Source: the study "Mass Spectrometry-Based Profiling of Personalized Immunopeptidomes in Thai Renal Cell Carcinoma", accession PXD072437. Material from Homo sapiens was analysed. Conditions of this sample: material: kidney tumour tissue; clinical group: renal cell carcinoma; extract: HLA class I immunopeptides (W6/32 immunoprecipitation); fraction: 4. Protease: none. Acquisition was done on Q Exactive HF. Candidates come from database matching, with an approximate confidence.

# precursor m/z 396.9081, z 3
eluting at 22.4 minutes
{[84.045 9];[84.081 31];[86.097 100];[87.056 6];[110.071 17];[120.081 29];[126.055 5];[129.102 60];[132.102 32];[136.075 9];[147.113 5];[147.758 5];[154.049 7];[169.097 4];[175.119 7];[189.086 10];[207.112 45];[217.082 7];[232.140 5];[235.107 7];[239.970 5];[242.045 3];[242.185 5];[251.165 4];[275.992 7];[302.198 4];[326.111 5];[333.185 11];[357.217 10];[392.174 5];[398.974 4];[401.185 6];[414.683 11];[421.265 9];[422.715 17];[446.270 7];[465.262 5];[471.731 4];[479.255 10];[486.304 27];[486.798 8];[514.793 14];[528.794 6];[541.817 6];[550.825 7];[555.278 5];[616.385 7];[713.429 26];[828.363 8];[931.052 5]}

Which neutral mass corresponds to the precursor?
1187.702 Da, calculated as (m/z − 1.00728) × 3.

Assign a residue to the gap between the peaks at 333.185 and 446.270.
The separation is 113.085, consistent with leucine or isoleucine (L/I) at residue mass 113.084.

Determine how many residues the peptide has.
11 amino acid residues.

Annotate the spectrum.
175.12 y1 +R | 232.14 y2 +G | 333.19 y3 +T | 446.27 y4 +L | 713.43 y7 +PGI | 357.22 y7^2+ | 421.27 y8^2+ +K | 235.11 b2 +SF | 207.11 a2 | 242.19 int. LK | 486.30 int. FLKP | 84.08 imm. K-17 | 86.10 imm. L/I | 120.08 imm. F

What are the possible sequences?
SFLKPGILTGR
How sure: confident, 99%

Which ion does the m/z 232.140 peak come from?
m/z 232.140 is identified as y2, representing the last 2 residues (GR), charge 1+.

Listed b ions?
b2.